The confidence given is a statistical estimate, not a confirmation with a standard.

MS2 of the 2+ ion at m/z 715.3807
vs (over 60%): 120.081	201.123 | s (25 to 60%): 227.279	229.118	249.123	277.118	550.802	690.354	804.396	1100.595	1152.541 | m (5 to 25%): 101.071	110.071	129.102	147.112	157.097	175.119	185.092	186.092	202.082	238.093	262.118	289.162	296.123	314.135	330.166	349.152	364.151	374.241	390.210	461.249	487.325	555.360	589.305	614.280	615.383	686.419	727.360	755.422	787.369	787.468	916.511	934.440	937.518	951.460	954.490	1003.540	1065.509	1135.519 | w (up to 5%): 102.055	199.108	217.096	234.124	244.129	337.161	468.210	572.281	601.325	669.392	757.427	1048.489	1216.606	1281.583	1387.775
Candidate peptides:
* DLTPSETAQLNLK, probability 0.99
Mods: none
Calculated monoisotopic mass: 1428.7460 Da
Mass error: +0.6 ppm
Bonds covered: 10 of 12
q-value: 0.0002
Specificity: one end was not made by the enzyme
Order not fixed by the main ion series: D1-L2, N11-L12
Marked peaks: 101.07 -> immonium Q; 102.06 -> immonium E; 129.10 -> y1-H2O; 147.11 -> y1; 201.12 -> a2; 229.12 -> b2; 296.12 -> int(PSE-H2O); 314.14 -> int(PSE); 330.17 -> b3; 374.24 -> y3; 487.33 -> y4; 550.80 -> y10^2; 601.33 -> y11^2; 614.28 -> int(PSETAQ); 615.38 -> y5; 669.39 -> y6-NH3; 686.42 -> y6; 787.47 -> y7; 916.51 -> y8; 1003.54 -> y9; 1100.60 -> y10

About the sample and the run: The protease used was trypsin. Method used for fragmentation: HCD.